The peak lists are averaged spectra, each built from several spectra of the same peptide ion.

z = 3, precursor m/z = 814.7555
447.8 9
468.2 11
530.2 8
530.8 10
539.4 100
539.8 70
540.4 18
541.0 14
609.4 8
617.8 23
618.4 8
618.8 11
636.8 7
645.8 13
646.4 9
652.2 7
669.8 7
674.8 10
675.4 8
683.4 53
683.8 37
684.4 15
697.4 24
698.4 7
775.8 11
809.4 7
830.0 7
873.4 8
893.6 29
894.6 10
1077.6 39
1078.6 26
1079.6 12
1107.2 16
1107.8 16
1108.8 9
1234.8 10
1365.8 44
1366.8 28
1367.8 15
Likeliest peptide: NDPAALMASLHLMPSPVPNPEIK
Reliability: very likely
Modified residues: none
Monoisotopic mass: 2441.2447 Da
Bonds covered: 6 of 22
Residues whose order the peaks leave open: N1-D2, P3-A8, S9-L12, P14-S15, P16-V17, P18-K23
Labelled peaks: {"y10^2+": 539.4, "b13^2+": 683.4, "b13": 1365.8, "y10": 1077.6, "y8": 893.6, "b13 13C": 1366.8, "y10 13C": 1078.6, "y6": 697.4, "b12^2+": 617.8, "y21^2+": 1107.2, "b15^2+": 775.8, "b13-18^2+ or b13-17^2+": 674.8, "b12": 1234.8, "y8 13C": 894.6, "b17^2+": 873.4, "y6 13C": 698.4, "y15^2+": 830.0}

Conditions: Species sampled: Danio rerio. Precursor fragmentation: CID. Low-resolution MS/MS; allow 0.5 m/z on fragment masses.